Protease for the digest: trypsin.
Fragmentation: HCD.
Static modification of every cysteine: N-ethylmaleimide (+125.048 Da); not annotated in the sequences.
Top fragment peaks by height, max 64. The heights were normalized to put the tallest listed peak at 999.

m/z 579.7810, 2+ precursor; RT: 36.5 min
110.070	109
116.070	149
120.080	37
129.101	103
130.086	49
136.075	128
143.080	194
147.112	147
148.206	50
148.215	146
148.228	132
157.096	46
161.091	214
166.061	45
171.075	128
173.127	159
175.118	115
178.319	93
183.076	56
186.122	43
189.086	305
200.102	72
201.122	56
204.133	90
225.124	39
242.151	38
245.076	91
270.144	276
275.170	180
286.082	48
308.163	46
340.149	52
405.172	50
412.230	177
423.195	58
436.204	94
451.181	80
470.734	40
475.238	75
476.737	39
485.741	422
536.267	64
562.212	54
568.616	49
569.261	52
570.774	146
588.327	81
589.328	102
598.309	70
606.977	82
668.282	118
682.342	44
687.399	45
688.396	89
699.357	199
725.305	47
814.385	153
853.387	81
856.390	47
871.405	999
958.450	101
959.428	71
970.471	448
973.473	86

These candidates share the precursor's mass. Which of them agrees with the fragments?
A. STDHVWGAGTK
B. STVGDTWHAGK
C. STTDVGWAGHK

B: STVGDTWHAGK. Totals of matched b and y ions: 5 for A, 13 for B and 7 for C.

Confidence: almost certain, 99%
Matched peaks: 871.405 (y8+), 970.471 (y9+), 485.741 (y9++), 189.086 (b2+), 270.144 (b3-H2O+), 161.091 (a2+), 699.357 (y6+), 275.170 (y3+), 412.230 (y4+), 173.127 (int(TV-CO)), 814.385 (y7+), 147.112 (y1+), 570.774 (p-H2O++), 171.075 (b2-H2O+), 110.070 (imm. H), 129.101 (y1-H2O+), 436.204 (y8++), 204.133 (y2+), 853.387 (y8-H2O+), 598.309 (y5+), 536.267 (y10++), 201.122 (int(TV)), 130.086 (y1-NH3+), 157.096 (int(VG)), 682.342 (y6-NH3+), 186.122 (y2-H2O+), 476.737 (y9-H2O++)